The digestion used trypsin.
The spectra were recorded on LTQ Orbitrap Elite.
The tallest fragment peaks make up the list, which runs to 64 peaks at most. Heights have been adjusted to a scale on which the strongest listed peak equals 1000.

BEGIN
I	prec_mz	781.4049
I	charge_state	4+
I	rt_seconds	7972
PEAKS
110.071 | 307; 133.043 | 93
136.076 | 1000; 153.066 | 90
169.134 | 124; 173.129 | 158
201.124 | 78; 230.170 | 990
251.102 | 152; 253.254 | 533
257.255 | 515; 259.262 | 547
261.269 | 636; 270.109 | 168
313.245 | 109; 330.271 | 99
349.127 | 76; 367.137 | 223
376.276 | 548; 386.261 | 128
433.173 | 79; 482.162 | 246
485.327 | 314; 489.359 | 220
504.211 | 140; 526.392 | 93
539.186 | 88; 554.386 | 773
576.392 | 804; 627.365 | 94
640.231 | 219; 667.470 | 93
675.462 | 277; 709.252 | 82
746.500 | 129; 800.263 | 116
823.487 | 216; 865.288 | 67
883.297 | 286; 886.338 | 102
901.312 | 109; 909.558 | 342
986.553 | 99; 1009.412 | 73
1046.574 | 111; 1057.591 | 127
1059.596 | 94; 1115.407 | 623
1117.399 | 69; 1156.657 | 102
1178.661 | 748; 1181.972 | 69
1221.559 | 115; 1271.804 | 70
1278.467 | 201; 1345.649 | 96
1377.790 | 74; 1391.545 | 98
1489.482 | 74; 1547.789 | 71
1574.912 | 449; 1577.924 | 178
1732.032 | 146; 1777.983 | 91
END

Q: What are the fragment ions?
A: {"110.071": "Imm-H", "133.043": "Imm-C(cam)", "136.076": "Imm-Y", "173.129": "int. TV-CO", "201.124": "int. TV", "230.170": "cleaved tag", "270.109": "int. PGD", "349.127": "b3-H2O", "367.137": "b3", "376.276": "y1", "433.173": "int. PGDY", "482.162": "b4", "489.359": "y2", "504.211": "int. PGDYA", "539.186": "b5", "554.386": "int. PVK[+229.1629]", "576.392": "y3", "627.365": "int. K[+229.1629]PGD", "640.231": "b6", "667.470": "int. LPVK[+229.1629]", "675.462": "y4", "746.500": "y5", "800.263": "b7", "823.487": "int. PVK[+229.1629]PGD", "883.297": "b8-H2O", "901.312": "b8", "909.558": "y6", "1115.407": "b10", "1178.661": "y9", "1278.467": "b11", "1391.545": "b12", "1732.032": "y12"}

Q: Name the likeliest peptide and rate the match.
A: DNHDGTC[+57.0215]TVDYLPVK[+229.1629]PGDYAVSIK[+229.1629], high, 99%

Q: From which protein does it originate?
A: Calponin-homology (CH) domain-containing protein (MGAL_10B092334B, A0A8B6CEG0), residues 1535 to 1558.

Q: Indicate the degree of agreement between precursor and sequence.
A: Theory gives m/z 781.4022; the error is then +3.5 ppm.

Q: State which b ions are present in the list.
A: b3, b4, b5, b6, b7, b8, b10, b11 and b12.